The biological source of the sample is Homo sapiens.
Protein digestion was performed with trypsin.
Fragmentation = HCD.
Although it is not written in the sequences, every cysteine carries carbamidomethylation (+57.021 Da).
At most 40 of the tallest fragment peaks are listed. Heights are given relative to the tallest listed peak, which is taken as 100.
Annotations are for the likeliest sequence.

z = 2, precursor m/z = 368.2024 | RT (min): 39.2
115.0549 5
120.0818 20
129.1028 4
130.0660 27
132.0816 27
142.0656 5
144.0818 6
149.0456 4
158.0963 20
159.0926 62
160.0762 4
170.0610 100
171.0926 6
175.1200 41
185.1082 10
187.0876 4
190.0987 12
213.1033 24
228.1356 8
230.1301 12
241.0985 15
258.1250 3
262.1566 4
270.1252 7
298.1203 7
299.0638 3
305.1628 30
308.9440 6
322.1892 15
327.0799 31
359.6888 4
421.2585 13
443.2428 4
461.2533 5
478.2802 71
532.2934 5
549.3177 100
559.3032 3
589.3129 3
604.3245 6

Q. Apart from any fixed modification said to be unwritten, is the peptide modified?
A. No, nothing to report.

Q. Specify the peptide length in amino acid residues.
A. It has 6 residues.

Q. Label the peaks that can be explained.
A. y1 175.1200, y2 322.1892, y3 421.2585, y4 478.2802, y5 549.3177, b2 258.1250, y2-NH3 305.1628, y4-NH3 461.2533, y5-NH3 532.2934, a2 230.1301, parent-NH3²⁺ 359.6888, internal-AGV 228.1356, F immonium 120.0818, W immonium 159.0926

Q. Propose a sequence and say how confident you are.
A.
- WAGVFR (99%)

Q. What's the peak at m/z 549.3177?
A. The peak at m/z 549.3177 belongs to y5, i.e. the last 5 residues (AGVFR), charge 1+.

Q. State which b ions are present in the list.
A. b2.

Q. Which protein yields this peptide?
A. Exocyst complex component 6 (EXOC6, Q8TAG9), residues 432 to 437.

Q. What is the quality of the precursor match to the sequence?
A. Against the calculated m/z of 368.2005, the error is +5.2 ppm.